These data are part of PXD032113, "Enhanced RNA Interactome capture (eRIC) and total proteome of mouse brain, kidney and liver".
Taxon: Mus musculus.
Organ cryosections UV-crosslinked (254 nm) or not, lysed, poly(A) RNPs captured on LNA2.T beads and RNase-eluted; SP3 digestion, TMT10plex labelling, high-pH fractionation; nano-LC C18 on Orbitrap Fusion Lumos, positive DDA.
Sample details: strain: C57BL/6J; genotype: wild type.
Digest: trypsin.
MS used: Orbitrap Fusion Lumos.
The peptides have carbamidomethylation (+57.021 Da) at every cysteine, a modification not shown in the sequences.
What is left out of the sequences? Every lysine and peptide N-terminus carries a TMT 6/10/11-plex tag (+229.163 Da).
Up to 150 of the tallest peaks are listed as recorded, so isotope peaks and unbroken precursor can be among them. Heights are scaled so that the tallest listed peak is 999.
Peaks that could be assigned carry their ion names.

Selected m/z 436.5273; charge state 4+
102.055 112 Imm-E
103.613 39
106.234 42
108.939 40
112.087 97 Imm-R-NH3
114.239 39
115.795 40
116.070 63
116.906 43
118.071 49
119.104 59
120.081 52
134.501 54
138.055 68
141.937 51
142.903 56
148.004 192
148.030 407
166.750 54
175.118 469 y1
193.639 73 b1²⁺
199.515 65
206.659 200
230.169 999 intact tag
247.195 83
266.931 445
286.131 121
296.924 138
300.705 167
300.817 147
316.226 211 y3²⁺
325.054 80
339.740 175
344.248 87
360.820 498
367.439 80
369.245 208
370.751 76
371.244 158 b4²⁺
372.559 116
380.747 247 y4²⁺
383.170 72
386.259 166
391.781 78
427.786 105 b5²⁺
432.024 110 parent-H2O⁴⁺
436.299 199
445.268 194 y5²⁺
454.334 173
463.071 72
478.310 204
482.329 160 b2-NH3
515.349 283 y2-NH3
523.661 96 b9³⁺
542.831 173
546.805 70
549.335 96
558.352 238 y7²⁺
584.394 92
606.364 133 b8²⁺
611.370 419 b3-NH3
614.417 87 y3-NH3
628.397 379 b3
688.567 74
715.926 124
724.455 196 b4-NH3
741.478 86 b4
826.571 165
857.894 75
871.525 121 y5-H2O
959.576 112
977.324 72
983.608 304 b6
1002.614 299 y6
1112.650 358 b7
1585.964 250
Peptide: RIELLEEVKR, 0.99
Mods: only the fixed ones | Theoretical neutral mass: 1742.0820 Da | Matched intensity: 48% | Cleavages seen: 8 of 9 | Observed mass: 1742.080 Da